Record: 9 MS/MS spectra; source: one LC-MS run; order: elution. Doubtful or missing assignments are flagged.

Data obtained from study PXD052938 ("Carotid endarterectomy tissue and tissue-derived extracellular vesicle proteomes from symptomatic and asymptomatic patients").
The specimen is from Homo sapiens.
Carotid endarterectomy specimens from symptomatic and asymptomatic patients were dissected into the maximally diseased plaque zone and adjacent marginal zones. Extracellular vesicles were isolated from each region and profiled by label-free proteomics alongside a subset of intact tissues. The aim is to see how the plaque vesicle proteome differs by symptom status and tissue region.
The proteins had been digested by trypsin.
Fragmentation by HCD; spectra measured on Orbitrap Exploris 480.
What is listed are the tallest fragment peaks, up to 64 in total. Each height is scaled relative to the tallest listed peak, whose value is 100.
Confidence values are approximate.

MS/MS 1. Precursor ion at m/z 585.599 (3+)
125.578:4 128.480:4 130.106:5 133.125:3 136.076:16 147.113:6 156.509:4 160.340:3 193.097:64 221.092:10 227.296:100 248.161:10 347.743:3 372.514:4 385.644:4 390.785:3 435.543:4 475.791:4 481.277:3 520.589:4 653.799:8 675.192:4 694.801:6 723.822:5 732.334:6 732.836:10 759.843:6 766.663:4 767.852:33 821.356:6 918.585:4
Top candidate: none found

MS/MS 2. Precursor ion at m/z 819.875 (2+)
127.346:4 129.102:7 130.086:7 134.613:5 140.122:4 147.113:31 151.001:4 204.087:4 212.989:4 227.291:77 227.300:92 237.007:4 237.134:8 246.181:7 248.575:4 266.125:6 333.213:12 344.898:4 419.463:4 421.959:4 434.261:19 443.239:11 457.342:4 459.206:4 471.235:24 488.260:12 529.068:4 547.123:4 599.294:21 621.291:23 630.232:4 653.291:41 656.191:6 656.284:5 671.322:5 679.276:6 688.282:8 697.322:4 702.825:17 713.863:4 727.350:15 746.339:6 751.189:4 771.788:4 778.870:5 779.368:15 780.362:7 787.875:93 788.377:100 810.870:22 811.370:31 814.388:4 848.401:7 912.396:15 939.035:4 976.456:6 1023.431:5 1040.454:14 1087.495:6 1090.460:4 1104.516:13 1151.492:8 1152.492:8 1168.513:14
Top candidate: FSVHQQSEM(ox)DTSVK [99%]
Elemental formula: C68H107N19O26S; Explained intensity: 64%; Backbone bonds with an ion: 12 of 13; Residues whose order the peaks leave open: E8-M9
Peak identities: 788.377 -> p-CH4SO^2 13C; 787.875 -> p-CH4SO^2; 653.291 -> y11^2; 147.113 -> y1; 811.370 -> p-H2O^2 13C; 471.235 -> b4; 621.291 -> y11-CH4SO^2; 810.870 -> p-H2O^2; 599.294 -> b5; 434.261 -> y4; 702.825 -> y12^2; 727.350 -> b6; 912.396 -> y8; 1040.454 -> y9; 1168.513 -> y10; 1104.516 -> y10-CH4SO; 333.213 -> y3; 443.239 -> a4; 1152.492 -> y10-NH3 13C; 688.282 -> b12-H2O^2; 1151.492 -> y10-NH3; 130.086 -> y1-NH3; 848.401 -> y8-CH4SO; 129.102 -> y1-H2O; 246.181 -> y2; 746.339 -> y13^2; 976.456 -> y9-CH4SO; 1023.431 -> y9-NH3; 1090.460 -> b9; 814.388 -> b7

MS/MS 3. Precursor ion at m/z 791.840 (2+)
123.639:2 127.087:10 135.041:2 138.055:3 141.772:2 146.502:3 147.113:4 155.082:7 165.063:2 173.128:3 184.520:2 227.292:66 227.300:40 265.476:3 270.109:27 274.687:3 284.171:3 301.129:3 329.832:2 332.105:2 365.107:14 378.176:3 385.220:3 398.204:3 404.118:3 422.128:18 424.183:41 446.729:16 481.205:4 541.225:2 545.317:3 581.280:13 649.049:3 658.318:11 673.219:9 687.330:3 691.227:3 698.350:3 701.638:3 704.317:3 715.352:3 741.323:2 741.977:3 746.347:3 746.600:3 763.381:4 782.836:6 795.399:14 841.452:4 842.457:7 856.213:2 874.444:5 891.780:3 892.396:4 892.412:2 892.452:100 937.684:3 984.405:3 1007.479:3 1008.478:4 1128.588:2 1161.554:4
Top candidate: no peptide assigned

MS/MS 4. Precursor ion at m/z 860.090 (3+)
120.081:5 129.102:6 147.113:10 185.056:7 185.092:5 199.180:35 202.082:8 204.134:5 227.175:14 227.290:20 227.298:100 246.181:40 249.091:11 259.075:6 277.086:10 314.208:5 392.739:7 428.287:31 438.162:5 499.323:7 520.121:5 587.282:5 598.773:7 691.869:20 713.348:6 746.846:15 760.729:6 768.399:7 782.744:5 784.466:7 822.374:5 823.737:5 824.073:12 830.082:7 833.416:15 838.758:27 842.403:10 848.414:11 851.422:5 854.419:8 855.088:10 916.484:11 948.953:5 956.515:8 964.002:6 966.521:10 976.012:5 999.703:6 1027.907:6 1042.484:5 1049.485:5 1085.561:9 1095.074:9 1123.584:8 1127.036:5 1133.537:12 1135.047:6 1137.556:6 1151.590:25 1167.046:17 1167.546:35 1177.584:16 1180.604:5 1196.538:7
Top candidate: M(ox)EGGGAEVHAQLPSLEGDLRGPDVK [90%]
Elemental formula: C108H176N32O39S; Explained intensity: 35%; Backbone bonds with an ion: 8 of 24; Residues whose order the peaks leave open: M1-E2, G3-V8, H9-L12, P13-L15, G17-D18, L19-D23
Peak identities: 246.181 -> y2; 1167.546 -> b23^2 13C; 838.758 -> p-CH4SO^3; 1151.590 -> y23^2; 691.869 -> y13^2; 1167.046 -> b23^2; 249.091 -> a2; 916.484 -> y17^2; 147.113 -> y1; 277.086 -> b2; 1085.561 -> y10; 956.515 -> y9; 854.419 -> p-NH3^3; 598.773 -> b12^2; 1196.538 -> b12; 784.466 -> y7; 392.739 -> y7^2; 129.102 -> y1-H2O; 259.075 -> b2-H2O

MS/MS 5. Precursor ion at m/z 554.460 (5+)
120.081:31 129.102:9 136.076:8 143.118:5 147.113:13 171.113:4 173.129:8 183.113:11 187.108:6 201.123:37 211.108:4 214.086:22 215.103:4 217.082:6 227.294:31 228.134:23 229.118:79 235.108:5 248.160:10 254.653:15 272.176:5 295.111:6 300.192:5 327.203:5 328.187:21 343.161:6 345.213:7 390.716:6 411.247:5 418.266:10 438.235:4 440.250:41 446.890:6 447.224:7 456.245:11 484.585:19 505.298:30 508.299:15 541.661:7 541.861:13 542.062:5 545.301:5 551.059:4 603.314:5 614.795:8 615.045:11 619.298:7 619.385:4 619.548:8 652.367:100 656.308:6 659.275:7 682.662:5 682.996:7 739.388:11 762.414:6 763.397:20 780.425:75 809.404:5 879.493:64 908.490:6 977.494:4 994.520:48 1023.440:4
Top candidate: FM(ox)EENEGHIVDIHDFSLGSSPHVR [90%]
Elemental formula: C120H178N34O40S; Explained intensity: 15%; Backbone bonds with an ion: 6 of 23; Residues whose order the peaks leave open: F1-M2, E3-D11, H13-L17, G18-S20, H22-R24
Peak identities: 120.081 -> Imm-F; 484.585 -> y13^3; 508.299 -> y4; 254.653 -> y4^2; 541.861 -> p-CH4SO^5 13C; 739.388 -> y7; 541.661 -> p-CH4SO^5; 659.275 -> b11^2; 447.224 -> y12^3 13C; 446.890 -> y12^3; 295.111 -> b2; 542.062 -> p-CH4SO^5 13C2; 411.247 -> y3; 551.059 -> p-NH3^5

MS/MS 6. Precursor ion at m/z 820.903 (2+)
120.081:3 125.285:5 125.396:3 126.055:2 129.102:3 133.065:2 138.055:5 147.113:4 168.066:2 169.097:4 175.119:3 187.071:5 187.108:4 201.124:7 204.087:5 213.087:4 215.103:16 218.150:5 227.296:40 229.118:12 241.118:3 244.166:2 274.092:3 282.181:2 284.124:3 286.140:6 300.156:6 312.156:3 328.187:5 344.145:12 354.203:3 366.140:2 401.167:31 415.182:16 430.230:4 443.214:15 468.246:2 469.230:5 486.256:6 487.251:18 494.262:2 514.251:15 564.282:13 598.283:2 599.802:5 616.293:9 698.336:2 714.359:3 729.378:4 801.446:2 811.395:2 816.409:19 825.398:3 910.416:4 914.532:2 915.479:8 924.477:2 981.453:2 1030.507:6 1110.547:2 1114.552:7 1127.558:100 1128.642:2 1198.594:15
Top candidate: VDIDAPDVSIEGPDAK [99%]
Elemental formula: C70H113N17O28; Explained intensity: 69%; Backbone bonds with an ion: 13 of 15; Residues whose order the peaks leave open: V1-D2, P13-D14
Peak identities: 1127.558 -> y11; 816.409 -> y8; 487.251 -> y5; 215.103 -> b2; 415.182 -> int DIDA; 1198.594 -> y12; 443.214 -> b4; 514.251 -> b5; 564.282 -> y11^2; 229.118 -> int DI; 344.145 -> int DID; 616.293 -> y6; 915.479 -> y9; 201.124 -> y2-NH3; 486.256 -> a5; 1030.507 -> y10; 300.156 -> int IDA; 218.150 -> y2; 187.071 -> int DA; 328.187 -> b3; 599.802 -> y12^2; 729.378 -> y7; 430.230 -> y4; 213.087 -> int PD; 147.113 -> y1; 169.097 -> int AP; 187.108 -> a2; 312.156 -> int PDV; 129.102 -> y1-H2O; 284.124 -> int DAP; 825.398 -> b8; 598.283 -> y6-H2O

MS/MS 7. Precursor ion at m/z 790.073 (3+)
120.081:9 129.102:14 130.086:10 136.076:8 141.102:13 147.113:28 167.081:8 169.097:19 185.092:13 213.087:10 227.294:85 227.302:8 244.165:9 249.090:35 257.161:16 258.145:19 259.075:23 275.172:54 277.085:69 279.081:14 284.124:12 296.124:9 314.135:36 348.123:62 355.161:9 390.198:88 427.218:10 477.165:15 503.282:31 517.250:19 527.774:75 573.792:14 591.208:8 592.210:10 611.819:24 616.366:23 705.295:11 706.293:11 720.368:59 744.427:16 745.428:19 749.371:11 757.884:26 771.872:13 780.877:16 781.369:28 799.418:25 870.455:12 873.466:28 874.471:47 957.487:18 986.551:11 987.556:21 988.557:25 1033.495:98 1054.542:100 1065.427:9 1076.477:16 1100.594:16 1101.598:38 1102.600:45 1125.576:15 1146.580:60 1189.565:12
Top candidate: YRSEALPTDLPAPSAPDLTEPK [90%]
Elemental formula: C105H166N26O36; Explained intensity: 38%; Backbone bonds with an ion: 10 of 21; Residues whose order the peaks leave open: Y1-L6, P7-D9, P16-E20
Peak identities: 1054.542 -> y10; 1033.495 -> b9; 527.774 -> y10^2; 1146.580 -> b10; 720.368 -> b6; 314.135 -> int PTD; 147.113 -> y1; 799.418 -> y7; 611.819 -> y12^2; 517.250 -> b9^2; 957.487 -> y9; 1125.576 -> y11; 573.792 -> b10^2; 129.102 -> y1-H2O; 284.124 -> int APD; 870.455 -> y8; 427.218 -> y8-NH3^2; 130.086 -> y1-NH3; 296.124 -> int PTD-H2O; 244.165 -> y2; 136.076 -> Imm-Y
Looks chimeric with: M(ox)EAENLEQLIDQK, 2+, precursor 788.88. Ions: 275.172 -> y2; 277.085 -> b2; 348.123 -> b3; 390.198 -> y3; 477.165 -> b4; 503.282 -> y4; 591.208 -> b5; 616.366 -> y5; 744.427 -> y6; 873.466 -> y7; 986.551 -> y8; 1100.594 -> y9

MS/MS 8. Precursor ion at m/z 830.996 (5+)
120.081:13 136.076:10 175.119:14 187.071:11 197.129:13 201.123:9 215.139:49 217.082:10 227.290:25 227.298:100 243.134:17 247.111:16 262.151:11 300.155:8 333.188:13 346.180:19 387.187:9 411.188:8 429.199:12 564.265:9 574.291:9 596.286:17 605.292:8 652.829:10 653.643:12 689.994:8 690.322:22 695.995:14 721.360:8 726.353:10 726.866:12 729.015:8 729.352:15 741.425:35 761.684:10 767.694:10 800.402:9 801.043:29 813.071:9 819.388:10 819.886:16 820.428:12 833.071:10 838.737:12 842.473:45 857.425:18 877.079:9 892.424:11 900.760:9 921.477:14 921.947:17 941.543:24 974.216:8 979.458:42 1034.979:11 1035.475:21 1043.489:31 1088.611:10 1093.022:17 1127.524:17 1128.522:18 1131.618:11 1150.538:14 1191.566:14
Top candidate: EIGEATEHLTQLEADLTDVQDENFNANHALSGLERDR [90%]
Elemental formula: C173H272N52O67; Explained intensity: 51%; Backbone bonds with an ion: 17 of 36; Residues whose order the peaks leave open: E1-I2, A5-Q11, L12-E13, N25-D36
Peak identities: 215.139 -> a2; 979.458 -> y17^2; 1043.489 -> y18^2; 801.043 -> y21^3; 1035.475 -> y18-NH3^2 13C; 857.425 -> y15^2; 1093.022 -> y19^2; 243.134 -> b2; 921.947 -> y16^2; 596.286 -> b11-H2O^2; 819.886 -> b15^2 13C; 729.352 -> y19^3 13C; 175.119 -> y1; 1150.538 -> y20^2; 1191.566 -> b11-H2O; 695.995 -> y18^3; 120.081 -> Imm-F; 838.737 -> y22^3; 429.199 -> b4; 726.866 -> y13^2; 187.071 -> int GE; 1034.979 -> y18-NH3^2; 652.829 -> b12-H2O^2; 726.353 -> b13^2; 819.388 -> b15^2; 217.082 -> int TD; 800.402 -> y14^2; 900.760 -> y24^3; 877.079 -> y23^3; 387.187 -> int SGLE; 201.123 -> int LS; 411.188 -> b4-H2O; 300.155 -> b3; 729.015 -> y19^3; 605.292 -> b11^2
Looks chimeric with: VM(ox)VLDFVTPTPLGTR, 2+, precursor 831.45. Ions: 247.111 -> b2; 333.188 -> y3; 346.180 -> b3; 574.291 -> b5; 721.360 -> b6; 741.425 -> y7; 820.428 -> b7; 842.473 -> y8; 921.477 -> b8; 941.543 -> y9; 1088.611 -> y10

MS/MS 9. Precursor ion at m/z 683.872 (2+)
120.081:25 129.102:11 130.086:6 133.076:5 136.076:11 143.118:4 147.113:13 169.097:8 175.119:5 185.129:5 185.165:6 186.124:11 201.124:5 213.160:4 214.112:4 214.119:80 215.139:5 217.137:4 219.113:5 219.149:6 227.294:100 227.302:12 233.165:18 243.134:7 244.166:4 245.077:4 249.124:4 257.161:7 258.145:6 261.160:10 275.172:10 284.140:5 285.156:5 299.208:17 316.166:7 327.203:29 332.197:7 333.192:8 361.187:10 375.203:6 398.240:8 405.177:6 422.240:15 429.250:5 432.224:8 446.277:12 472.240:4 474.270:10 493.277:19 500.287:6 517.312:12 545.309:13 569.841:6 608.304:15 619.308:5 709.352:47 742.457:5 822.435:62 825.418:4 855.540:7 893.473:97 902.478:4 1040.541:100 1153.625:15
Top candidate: GGVLFAITDAFQK [99%]
Elemental formula: C64H99N15O18; Explained intensity: 70%; Backbone bonds with an ion: 10 of 12; Residues whose order the peaks leave open: G1-V3
Peak identities: 1040.541 -> y9; 893.473 -> y8; 214.119 -> b3; 822.435 -> y7; 709.352 -> y6; 327.203 -> b4; 120.081 -> Imm-F; 493.277 -> y4; 233.165 -> int LF-CO; 299.208 -> a4; 1153.625 -> y10; 608.304 -> y5; 422.240 -> y3; 147.113 -> y1; 545.309 -> b6; 517.312 -> a6; 446.277 -> a5; 129.102 -> y1-H2O; 186.124 -> a3; 275.172 -> y2; 261.160 -> int LF; 474.270 -> b5; 332.197 -> int LFA; 257.161 -> y2-H2O; 258.145 -> y2-NH3; 185.165 -> int VL-CO; 130.086 -> y1-NH3; 219.113 -> int FA; 215.139 -> int IT; 185.129 -> int AI; 213.160 -> int VL